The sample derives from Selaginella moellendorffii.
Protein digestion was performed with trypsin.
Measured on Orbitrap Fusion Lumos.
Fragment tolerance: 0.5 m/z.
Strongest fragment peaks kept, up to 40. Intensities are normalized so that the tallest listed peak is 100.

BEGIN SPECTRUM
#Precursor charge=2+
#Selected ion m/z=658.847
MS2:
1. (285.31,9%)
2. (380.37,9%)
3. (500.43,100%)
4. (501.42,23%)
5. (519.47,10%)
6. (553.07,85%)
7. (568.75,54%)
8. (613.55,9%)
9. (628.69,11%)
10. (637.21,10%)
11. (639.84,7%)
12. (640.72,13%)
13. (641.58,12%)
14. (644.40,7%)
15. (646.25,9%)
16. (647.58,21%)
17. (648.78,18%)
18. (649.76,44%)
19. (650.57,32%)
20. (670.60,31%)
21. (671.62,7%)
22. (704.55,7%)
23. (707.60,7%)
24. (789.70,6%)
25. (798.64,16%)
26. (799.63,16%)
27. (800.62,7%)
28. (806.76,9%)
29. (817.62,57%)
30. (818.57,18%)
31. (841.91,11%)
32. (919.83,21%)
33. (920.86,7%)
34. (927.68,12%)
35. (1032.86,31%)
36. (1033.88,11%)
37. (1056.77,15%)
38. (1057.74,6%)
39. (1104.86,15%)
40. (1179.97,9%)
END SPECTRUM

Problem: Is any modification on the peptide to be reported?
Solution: No, none.

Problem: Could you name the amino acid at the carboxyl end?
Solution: Arginine [R].

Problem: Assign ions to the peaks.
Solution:
| m/z | ion |
|---|---|
| 500.43 | y_4 |
| 519.47 | b_4 |
| 613.55 | y_5 |
| 647.58 | b_5 |
| 649.76 | prec-H2O 2+ |
| 670.60 | y_6 |
| 671.62 | y_6 iso1 |
| 704.55 | b_6 |
| 789.70 | a_7 |
| 798.64 | y_7 |
| 817.62 | b_7 |
| 818.57 | b_7 iso1 |
| 927.68 | y_8 |
| 1056.77 | y_9 |
| 1057.74 | y_9 iso1 |

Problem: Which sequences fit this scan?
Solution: FLEEQGIPVER (prob. 99%)

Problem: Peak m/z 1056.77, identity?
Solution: m/z 1056.77 corresponds to y_9, i.e. the last 9 residues (EEQGIPVER), charge 1+.

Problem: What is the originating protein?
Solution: Carbamoyl phosphate synthase arginine-specific large chain, chloroplastic (SELMODRAFT_440891, D8RF71), residues 1088 to 1098 (not unique: other genes encoding it, 1).

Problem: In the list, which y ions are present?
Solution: y4, y5, y6, y7, y8 and y9.